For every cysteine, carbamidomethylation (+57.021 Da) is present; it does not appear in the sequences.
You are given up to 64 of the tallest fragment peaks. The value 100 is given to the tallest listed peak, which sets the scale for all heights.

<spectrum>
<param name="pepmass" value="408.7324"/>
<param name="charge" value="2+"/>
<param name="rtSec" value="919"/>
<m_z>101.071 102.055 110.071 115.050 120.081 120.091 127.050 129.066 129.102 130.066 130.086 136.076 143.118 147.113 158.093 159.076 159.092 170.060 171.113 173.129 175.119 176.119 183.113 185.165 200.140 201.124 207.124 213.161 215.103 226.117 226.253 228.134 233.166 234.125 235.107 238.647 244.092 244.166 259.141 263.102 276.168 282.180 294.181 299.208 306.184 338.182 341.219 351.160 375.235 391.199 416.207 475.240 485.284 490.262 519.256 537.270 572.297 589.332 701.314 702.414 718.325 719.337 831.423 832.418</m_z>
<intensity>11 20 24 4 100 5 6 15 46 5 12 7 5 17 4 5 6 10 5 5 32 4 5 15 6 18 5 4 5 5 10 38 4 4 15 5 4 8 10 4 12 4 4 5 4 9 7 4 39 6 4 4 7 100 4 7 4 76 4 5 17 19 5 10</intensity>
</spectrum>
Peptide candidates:
#1 GGLVDVTR (prob. 99%)
Formula: C34H61N11O12
Matched intensity: 37%
Cleavages seen: 6 of 7
Observed mass: 815.450 Da
Fragment ions: 115.050 (b2); 158.093 (y1-NH3); 175.119 (y1); 200.140 (a3); 228.134 (b3); 259.141 (y2-NH3); 276.168 (y2); 375.235 (y3); 490.262 (y4); 589.332 (y5); 702.414 (y6)

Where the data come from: Enzymatic digestion was performed using trypsin. Mass spectrometer: Orbitrap Exploris 480.